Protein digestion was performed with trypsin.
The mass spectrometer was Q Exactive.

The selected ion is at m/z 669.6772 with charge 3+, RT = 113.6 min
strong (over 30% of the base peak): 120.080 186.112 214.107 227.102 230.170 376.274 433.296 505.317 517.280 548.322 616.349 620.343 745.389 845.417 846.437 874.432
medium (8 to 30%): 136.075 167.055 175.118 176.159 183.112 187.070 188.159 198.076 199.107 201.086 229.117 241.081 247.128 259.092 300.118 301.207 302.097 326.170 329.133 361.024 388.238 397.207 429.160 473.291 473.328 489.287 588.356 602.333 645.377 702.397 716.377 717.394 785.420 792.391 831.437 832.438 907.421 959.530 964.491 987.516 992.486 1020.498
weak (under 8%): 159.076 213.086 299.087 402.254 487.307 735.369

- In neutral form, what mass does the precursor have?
  (m/z − 1.00728) × 3 = 2006.010 Da.

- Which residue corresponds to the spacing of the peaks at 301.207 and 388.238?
  The gap amounts to 87.031; the matching residue is serine (S) at residue mass 87.032.

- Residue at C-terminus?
  Lysine (K).

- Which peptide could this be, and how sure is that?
  (+229.16)-ASEVEEILDGN(+0.98)DEK(+229.16) [confident]

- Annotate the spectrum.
  b6 874.432, intact tag 230.170, b3 517.280, b5 745.389, y1 376.274, b4 616.349, y3 620.343, y2 505.317, a6 846.437, y6 907.421, y3-H2O 602.333, y5 792.391, a5 717.394, b7 987.516, a4 588.356, a3 489.287, b2 388.238, b1 301.207, y7 1020.498, y2-H2O 487.307, y4 735.369

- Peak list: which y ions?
  y1, y2, y3, y4, y5, y6 and y7.